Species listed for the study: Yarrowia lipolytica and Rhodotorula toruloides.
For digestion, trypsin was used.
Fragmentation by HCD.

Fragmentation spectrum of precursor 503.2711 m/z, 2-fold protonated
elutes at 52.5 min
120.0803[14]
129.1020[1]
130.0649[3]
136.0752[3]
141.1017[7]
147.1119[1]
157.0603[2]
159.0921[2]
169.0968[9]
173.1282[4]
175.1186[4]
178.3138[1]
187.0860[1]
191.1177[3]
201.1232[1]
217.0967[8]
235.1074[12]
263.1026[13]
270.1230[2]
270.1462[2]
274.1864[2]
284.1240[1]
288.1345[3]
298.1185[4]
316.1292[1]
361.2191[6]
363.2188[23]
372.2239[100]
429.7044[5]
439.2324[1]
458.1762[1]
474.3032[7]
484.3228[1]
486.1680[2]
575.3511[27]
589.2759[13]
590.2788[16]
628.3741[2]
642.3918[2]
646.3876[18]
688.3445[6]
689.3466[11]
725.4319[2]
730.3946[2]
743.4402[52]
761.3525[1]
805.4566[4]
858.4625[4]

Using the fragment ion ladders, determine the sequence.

The precursor at m/z 503.2711, charge 2+, has a neutral mass of 1004.528 Da.

y ladder, starting at 19.018 for water plus a proton, read from the C-terminus:
y1 175.1186: +156.1008 = R
y2 274.1864: +99.0678 = V
y3 361.2191: +87.0327 = S
y4 474.3032: +113.0841 = L/I
y5 575.3511: +101.0479 = T
y6 646.3876: +71.0365 = A
y7 743.4402: +97.0526 = P
y8 858.4625: +115.0223 = D
Spacing between the final y ion and MH+: 147.07 = F

The peptide FDPATLSVR is the match, with a theoretical mass of 1004.529 Da. Caveat: nothing in these steps tells L from I.

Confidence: near certain
Assignments:
372.22 → y7++
743.44 → y7+
575.35 → y5+
363.22 → y7-H2O++
646.39 → y6+
120.08 → imm(F)
263.10 → b2+
235.11 → a2+
169.10 → int(PA)
141.10 → int(PA-CO)
474.30 → y4+
361.22 → y3+
175.12 → y1+
858.46 → y8+
173.13 → int(LS-CO)
274.19 → y2+
270.15 → int(PAT)
628.37 → y6-H2O+
725.43 → y7-H2O+
284.12 → int(DPA)
201.12 → int(LS)